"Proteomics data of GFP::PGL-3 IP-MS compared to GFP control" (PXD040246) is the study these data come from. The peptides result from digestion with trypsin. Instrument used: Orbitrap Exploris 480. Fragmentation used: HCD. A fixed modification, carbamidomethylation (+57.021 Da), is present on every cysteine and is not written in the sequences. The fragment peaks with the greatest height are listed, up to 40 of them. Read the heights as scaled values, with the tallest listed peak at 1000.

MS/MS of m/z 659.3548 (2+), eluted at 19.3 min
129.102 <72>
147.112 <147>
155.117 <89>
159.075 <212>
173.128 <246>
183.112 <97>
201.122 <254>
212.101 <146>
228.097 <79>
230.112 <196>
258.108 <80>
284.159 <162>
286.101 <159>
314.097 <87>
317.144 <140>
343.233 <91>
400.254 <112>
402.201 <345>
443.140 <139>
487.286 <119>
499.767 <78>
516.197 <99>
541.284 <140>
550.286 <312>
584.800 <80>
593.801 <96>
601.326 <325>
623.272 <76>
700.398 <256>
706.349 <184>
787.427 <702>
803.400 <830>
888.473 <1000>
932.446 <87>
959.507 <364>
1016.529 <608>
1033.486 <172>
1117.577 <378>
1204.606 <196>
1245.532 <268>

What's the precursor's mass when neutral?
The calculation (m/z − 1.00728) × 2 returns 1316.695 Da.

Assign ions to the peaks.
y1-H2O 129.102 | y1 147.112 | internal TG 159.075 | a2 173.128 | b2-H2O 183.112 | b2 201.122 | internal TGA-H2O 212.101 | internal TGA 230.112 | b3-H2O 284.159 | internal STGA 317.144 | y3 343.233 | y4 400.254 | y5 487.286 | y11-H2O^2 499.767 | y12-H2O^2 550.286 | y13-H2O^2 593.801 | y6 601.326 | y7 700.398 | y8 787.427 | y9 888.473 | y10 959.507 | y11 1016.529 | y12 1117.577 | y13 1204.606

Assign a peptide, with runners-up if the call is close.
LSTGATSVNSGPVK (confidence 0.99)

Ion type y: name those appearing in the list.
y1, y3, y4, y5, y6, y7, y8, y9, y10, y11, y12 and y13.

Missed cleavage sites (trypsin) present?
No missed sites.

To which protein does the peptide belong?
Transcription factor dpl-1 (dpl-1, Q22703), residues 447 to 460.

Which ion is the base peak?
Ion: y9. m/z: 888.473. Corresponds to the last 9 residues (TSVNSGPVK), charge 1+.